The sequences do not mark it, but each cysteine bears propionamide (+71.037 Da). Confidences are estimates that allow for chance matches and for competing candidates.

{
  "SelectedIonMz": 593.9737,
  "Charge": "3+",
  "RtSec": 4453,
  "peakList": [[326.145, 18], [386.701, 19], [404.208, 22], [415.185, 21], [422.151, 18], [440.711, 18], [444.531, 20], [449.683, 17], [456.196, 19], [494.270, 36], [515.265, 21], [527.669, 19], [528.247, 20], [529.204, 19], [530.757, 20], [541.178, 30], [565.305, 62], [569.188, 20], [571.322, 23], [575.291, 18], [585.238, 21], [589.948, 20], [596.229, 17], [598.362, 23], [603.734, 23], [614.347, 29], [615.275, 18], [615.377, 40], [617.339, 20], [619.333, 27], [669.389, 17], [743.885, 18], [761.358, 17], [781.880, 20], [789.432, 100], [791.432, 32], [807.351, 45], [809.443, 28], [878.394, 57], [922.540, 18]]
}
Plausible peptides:
1. SKEEAFDAICQLVAGK | strong, 90%
Formula: C77H126N20O26S | Cleavages seen: 4 of 15 | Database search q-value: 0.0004 | Protein's organism: Homo sapiens
Peak identities:
- y7-NH3++, 386.701
- int CQLV, 515.265
- y6-NH3, 598.362
- y6, 615.377
- y7, 789.432
- b7, 807.351
- b8, 878.394

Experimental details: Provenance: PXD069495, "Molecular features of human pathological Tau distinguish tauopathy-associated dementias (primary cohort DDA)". The biological material was derived from Homo sapiens. Conditions of this sample: material: cerebral cortex; clinical group: chronic traumatic encephalopathy; extract: sarkosyl-insoluble fraction. Enzyme used for proteolysis: trypsin. The mass spectrometer used for acquisition was timsTOF Pro.